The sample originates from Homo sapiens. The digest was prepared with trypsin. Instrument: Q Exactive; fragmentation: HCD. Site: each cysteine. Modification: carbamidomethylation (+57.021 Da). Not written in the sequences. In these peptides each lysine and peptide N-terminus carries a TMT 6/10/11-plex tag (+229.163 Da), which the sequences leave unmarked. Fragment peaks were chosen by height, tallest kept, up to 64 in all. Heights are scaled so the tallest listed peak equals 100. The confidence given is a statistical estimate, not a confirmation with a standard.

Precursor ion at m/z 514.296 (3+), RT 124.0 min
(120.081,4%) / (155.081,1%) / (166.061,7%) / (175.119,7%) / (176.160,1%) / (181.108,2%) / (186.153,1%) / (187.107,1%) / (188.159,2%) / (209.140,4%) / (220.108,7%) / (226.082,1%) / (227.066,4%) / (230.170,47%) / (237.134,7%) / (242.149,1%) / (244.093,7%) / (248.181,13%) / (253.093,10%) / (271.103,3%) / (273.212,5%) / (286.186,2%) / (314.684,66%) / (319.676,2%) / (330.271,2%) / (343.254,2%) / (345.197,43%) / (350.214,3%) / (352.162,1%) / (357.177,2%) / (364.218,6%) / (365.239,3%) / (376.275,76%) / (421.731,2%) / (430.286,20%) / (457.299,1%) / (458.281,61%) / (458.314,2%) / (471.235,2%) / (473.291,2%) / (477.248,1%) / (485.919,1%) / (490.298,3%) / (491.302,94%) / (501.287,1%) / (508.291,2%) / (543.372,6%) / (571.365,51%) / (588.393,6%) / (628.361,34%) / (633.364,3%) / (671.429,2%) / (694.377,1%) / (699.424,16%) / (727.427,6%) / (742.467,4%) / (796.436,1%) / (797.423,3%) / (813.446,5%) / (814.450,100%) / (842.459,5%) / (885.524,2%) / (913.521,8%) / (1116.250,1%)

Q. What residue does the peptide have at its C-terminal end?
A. Residue: lysine (K).

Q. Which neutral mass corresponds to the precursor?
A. Neutral mass: 1539.866 Da; formula: (m/z − 1.00728) × 3.

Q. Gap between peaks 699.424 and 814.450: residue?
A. Observed difference: 115.026. Matching residue: aspartate (D). Residue mass: 115.027.

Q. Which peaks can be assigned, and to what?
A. 209.140 int VH-CO, 230.170 intact tag, 237.134 int VH, 242.149 int LQ, 244.093 int QD, 253.093 int HD, 314.684 y3++, 345.197 b1, 352.162 int DVH, 357.177 int LQD, 364.218 y4++, 376.275 y1, 421.731 y5++, 430.286 a2, 458.281 b2, 473.291 y2-H2O, 477.248 y6-NH3++, 491.302 y2, 508.291 p-H2O+++, 543.372 a3, 571.365 b3, 628.361 y3, 671.429 a4, 699.424 b4, 727.427 y4, 796.436 b5-H2O, 797.423 b5-NH3, 814.450 b5, 842.459 y5, 885.524 a6, 913.521 b6

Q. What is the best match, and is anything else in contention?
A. DILQDVHDK (99%)

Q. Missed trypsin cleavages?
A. No site was missed.

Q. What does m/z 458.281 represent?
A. The m/z 458.281 peak is b2, meaning the first 2 residues (DI), charge 1+.

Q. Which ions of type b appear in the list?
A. b1, b2, b3, b4, b5 and b6.

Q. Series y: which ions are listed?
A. y1, y2, y3, y4 and y5.